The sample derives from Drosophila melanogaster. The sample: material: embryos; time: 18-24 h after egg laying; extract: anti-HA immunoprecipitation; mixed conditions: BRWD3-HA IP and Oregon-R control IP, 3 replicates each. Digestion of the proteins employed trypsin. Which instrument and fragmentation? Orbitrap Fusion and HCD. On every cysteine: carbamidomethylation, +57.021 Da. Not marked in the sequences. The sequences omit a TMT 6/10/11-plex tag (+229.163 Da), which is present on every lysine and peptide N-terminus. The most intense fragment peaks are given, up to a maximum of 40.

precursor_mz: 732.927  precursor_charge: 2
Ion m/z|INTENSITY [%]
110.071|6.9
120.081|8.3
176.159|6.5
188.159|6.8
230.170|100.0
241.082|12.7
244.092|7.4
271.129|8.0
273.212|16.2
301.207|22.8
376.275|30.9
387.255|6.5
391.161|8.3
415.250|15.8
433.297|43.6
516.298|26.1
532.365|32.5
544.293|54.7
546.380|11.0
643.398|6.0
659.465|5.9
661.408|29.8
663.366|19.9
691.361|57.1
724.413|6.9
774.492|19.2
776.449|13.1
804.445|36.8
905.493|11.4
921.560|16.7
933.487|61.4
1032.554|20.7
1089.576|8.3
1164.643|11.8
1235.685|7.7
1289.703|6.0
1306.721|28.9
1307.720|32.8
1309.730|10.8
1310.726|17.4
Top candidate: ANEFIEVGK
Conf.: confident, 99%
Elemental formula: C61[13C]8H111N13[15N]2O19 | Matched intensity: 81% | Backbone bonds with an ion: 8 of 8 | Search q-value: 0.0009 | Protein: Eukaryotic translation initiation factor 3 subunit A (eIF3a, Q9VN25) | Protein positions: 15-23 | Organism: Drosophila melanogaster | Observed mass: 1463.839 Da | Stretches of unproven order: none
Peak identities:
120.081  imm F
230.170  intact tag
244.092  internal-NE
273.212  a1
301.207  b1
376.275  y1
387.255  a2
391.161  internal-NEF
415.250  b2
433.297  y2
516.298  a3
532.365  y3
544.293  b3
643.398  y4-H2O
661.408  y4
663.366  a4
691.361  b4
724.413  prec-NH3++
774.492  y5
776.449  a5
804.445  b5
905.493  a6
921.560  y6
933.487  b6
1032.554  b7
1089.576  b8
1164.643  y8